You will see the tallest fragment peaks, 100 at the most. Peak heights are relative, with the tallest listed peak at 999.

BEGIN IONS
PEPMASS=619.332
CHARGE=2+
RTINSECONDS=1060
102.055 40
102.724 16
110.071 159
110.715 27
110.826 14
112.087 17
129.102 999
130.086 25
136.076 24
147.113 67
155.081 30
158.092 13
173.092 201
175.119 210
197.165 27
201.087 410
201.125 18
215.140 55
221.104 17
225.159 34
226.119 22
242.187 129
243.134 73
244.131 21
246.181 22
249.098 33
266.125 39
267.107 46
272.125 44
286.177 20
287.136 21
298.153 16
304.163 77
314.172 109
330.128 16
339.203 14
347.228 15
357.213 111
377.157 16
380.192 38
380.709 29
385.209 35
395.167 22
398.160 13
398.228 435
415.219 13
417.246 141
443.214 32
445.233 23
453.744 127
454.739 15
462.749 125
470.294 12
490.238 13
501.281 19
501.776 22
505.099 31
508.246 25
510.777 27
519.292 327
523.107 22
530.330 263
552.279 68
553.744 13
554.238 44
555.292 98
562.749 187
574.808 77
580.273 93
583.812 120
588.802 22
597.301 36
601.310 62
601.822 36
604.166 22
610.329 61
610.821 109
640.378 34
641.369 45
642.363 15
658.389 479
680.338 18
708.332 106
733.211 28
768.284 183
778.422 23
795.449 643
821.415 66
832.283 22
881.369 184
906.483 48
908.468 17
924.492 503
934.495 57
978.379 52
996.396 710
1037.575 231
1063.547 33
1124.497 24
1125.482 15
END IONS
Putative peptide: AEIEHQLLER
Est. probability: 50%
Not ruled out: AELEHQLLER 50%
Mass alone cannot separate the I and L versions.
Measured neutral mass: 1236.649 Da
Peak identities for the leading candidate: Imm-E at 102.06; Imm-H at 110.07; Imm-R-17 at 112.09; y1-17 at 158.09; a2 at 173.09; y1 at 175.12; b2 at 201.09; EI-28 internal at 215.14; EI internal at 243.13; EH-18 internal at 249.10; HQ internal at 266.13; EH internal at 267.11; a3 at 286.18; y2-17 at 287.14; y2 at 304.16; b3 at 314.17; EHQ-18 internal at 377.16; IEH internal at 380.19; EHQ internal at 395.17; y6^2+ at 398.23; a4 at 415.22; y3 at 417.25; b4 at 443.21; y7-18^2+ at 453.74; y7^2+ at 462.75; y8-17^2+ at 510.78; y8^2+ at 519.29; y4 at 530.33; a5 at 552.28; y9-18^2+ at 574.81; b5 at 580.27; y9^2+ at 583.81; prec-18^2+ at 610.33; prec-17^2+ at 610.82; y5-18 at 640.38; y5-17 at 641.37; y5 at 658.39; a6 at 680.34; b6 at 708.33; y6-17 at 778.42; y6 at 795.45; b7 at 821.42; y7-18 at 906.48; y7 at 924.49; b8 at 934.50; y8 at 1037.58; b9 at 1063.55

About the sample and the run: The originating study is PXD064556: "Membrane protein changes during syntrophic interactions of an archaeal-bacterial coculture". Organisms in this study: Nitratidesulfovibrio vulgaris str. Hildenborough and Methanococcus maripaludis S2. Experimental condition: treatment: monoculture; material: whole cells; medium: CCMA medium, anaerobic, 37 °C; time: stationary phase. The protease used was trypsin. Which instrument and fragmentation? Orbitrap Exploris 480 and HCD.